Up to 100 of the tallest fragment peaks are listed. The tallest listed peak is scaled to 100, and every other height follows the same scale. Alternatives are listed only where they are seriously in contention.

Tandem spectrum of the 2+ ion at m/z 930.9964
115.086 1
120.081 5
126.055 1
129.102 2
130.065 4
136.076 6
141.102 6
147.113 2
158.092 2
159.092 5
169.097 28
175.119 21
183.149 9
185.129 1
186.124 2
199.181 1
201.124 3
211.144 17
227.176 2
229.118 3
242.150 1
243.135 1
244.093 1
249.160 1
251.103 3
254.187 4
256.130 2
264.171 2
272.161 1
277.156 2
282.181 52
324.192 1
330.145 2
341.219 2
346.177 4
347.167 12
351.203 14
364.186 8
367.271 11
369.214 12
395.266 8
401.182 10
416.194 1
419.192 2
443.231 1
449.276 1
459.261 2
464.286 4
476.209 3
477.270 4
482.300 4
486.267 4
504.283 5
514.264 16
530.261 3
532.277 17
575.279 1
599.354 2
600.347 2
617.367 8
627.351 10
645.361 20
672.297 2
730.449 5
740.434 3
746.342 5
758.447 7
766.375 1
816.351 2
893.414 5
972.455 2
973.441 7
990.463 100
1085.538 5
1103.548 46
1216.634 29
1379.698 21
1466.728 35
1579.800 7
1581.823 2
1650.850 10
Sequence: IPALSYILPFGNVEGDR, 0.99
Elemental formula: C86H133N21O25 | Calculated mass: 1859.9781 Da | Matched intensity: 86% | Cleavages seen: 13 of 16 | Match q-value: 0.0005
Labelled peaks:
990.463 → y9
282.181 → b3
1103.548 → y10
1466.728 → y13
1216.634 → y11
169.097 → internal PA
1379.698 → y12
175.119 → y1
645.361 → b6
211.144 → b2
532.277 → internal PALSY
369.214 → internal PALS
347.167 → y3
367.271 → a4
1650.850 → y15
627.351 → b6-H2O
183.149 → a2
617.367 → a6
364.186 → internal LSY
395.266 → b4
758.447 → b7
1579.800 → y14
973.441 → y9-NH3
141.102 → internal PA-CO
136.076 → immonium Y
730.449 → a7
120.081 → immonium F
1085.538 → y10-H2O
746.342 → y7
893.414 → y8
346.177 → internal LSY-H2O
482.300 → b5
477.270 → internal LSYI
464.286 → b5-H2O
254.187 → a3
201.124 → internal LS
740.434 → b7-H2O
251.103 → internal SY
476.209 → y4
229.118 → internal VE
330.145 → y3-NH3
972.455 → y9-H2O
227.176 → internal IL
672.297 → y6-NH3
158.092 → y1-NH3
277.156 → internal YI
264.171 → b3-H2O
416.194 → internal PFGN
575.279 → y5
199.181 → internal IL-CO
272.161 → internal ALS
249.160 → internal YI-CO
185.129 → internal AL

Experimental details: The study covers Spodoptera frugiperda and Trichoplusia ni. The sample: strain: Sf21; material: cells; extract: tryptic peptides, high pH reversed-phase prefractionated; method: MaxQuant Andromeda peak list, HCD FTMS. Enzymatic digestion was performed using trypsin. Fragment m/z values are singly charged equivalents where a charge could be assigned, and as recorded otherwise.